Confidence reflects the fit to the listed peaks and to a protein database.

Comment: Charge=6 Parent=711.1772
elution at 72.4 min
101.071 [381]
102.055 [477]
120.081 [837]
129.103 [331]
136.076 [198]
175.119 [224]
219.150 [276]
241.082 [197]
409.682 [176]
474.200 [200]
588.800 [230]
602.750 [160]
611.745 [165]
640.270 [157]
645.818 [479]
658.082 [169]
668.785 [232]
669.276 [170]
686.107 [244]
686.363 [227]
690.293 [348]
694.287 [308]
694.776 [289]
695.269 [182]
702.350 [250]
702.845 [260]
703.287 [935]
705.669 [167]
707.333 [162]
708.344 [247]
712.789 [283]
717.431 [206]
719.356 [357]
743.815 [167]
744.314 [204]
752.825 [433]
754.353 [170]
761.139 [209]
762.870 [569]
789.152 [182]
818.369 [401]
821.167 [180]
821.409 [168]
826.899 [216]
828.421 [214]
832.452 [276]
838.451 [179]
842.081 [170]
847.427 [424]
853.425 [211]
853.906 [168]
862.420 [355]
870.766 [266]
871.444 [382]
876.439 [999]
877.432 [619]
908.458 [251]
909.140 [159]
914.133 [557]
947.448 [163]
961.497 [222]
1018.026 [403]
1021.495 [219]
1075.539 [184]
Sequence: QGQHQQQEEEGGSVLSGFSKHFLAQSFNTNEDTAEKLR
ID confidence: 90%
Modifications: none | Chemical formula: C181H277N55O65 | Calculated monoisotopic mass: 4261.0061 Da | Precursor mass error: +3.2 ppm | Matched intensity: 61% | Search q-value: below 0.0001 | Observed mass: 4261.020 Da | Residues the ladder does not order: Q1-Q6, Q7-G11, S13-V14, F18-L23, T33-L37
Explained peaks:
101.071	a1
102.055	imm(E)
120.081	imm(F)
175.119	y1
409.682	b7-NH3++
474.200	b8-NH3++
588.800	y10++
602.750	b10-H2O++
640.270	b11++
645.818	y11++
668.785	b12++
690.293	b6-NH3
703.287	b13-H2O++
707.333	b6
708.344	precursor-NH3^6
717.431	y6
719.356	y12++
752.825	b14-H2O++
754.353	y13-NH3++
762.870	y13++
818.369	b15++
826.899	y14++
828.421	y21+++
832.452	y7
847.427	y22+++
853.425	y15-H2O++
853.906	y15-NH3++
862.420	y15++
870.766	b24+++
876.439	y23+++
914.133	y24+++
961.497	y8
1075.539	y9

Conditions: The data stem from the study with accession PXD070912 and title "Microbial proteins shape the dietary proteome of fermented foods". Sample conditions: material: tempeh; extract: SDS lysate, S-Trap tryptic peptides. Protein cleavage by trypsin. Instrument: Orbitrap Exploris 480 (fragmentation by HCD).